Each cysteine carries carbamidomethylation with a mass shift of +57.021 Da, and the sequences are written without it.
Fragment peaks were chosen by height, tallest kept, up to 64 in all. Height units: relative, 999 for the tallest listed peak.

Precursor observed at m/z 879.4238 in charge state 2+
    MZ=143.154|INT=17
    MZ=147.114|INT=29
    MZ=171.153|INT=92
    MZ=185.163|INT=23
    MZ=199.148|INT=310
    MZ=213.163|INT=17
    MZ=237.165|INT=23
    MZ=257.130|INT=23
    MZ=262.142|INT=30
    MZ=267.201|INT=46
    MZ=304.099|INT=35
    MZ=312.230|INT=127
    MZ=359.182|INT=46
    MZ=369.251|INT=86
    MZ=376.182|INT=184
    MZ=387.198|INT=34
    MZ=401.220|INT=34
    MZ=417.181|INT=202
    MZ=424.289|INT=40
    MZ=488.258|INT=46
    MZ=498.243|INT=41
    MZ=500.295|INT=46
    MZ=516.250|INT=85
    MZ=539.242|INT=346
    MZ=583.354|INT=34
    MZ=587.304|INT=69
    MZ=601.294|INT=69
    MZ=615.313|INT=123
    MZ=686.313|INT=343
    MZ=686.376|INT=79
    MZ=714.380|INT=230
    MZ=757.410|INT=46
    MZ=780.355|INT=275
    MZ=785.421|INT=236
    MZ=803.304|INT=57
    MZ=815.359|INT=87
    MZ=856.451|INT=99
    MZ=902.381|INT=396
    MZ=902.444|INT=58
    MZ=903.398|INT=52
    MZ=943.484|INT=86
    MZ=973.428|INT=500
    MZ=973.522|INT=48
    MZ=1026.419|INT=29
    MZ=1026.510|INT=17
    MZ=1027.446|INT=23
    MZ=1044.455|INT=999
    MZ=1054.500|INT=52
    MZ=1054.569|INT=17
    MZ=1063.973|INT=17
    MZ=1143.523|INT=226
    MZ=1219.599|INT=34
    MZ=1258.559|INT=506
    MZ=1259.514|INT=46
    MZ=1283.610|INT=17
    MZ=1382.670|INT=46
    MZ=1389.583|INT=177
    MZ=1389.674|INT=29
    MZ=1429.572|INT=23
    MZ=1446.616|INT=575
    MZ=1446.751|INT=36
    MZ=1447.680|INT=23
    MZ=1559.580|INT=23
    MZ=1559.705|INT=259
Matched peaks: [(147.114, "y1 +K"), (262.142, "y2 +D"), (376.182, "y3 +N"), (539.242, "y4 +Y"), (686.313, "y5 +F"), (815.359, "y6 +E"), (902.381, "y7 +S"), (973.428, "y8 +A"), (1044.455, "y9 +A"), (1143.523, "y10 +V"), (1258.559, "y11 +D"), (1389.583, "y12 +M"), (1446.616, "y13 +G"), (1559.705, "y14 +I"), (780.355, "y14++"), (312.230, "b3 +VVI"), (369.251, "b4 +G"), (500.295, "b5 +M"), (615.313, "b6 +D"), (714.380, "b7 +V"), (785.421, "b8 +A"), (856.451, "b9 +A"), (943.484, "b10 +S"), (1219.599, "b12 +EF"), (1382.670, "b13 +Y"), (1027.446, "y9-NH3"), (1429.572, "y13-NH3"), (171.153, "a2"), (401.220, "internal VIGM"), (417.181, "internal IGMD")]
Ranking:
- VVIGMDVAASEFYNDK [very high]
Modifications: none
Formula: C78H120N18O26S
Calculated monoisotopic mass: 1756.8342 Da
Error: -0.6 ppm
Bonds covered: 14 of 15
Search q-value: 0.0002

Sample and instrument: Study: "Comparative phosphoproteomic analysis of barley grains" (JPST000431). Cleavage enzyme: trypsin. These spectra were measured on TripleTOF 5600.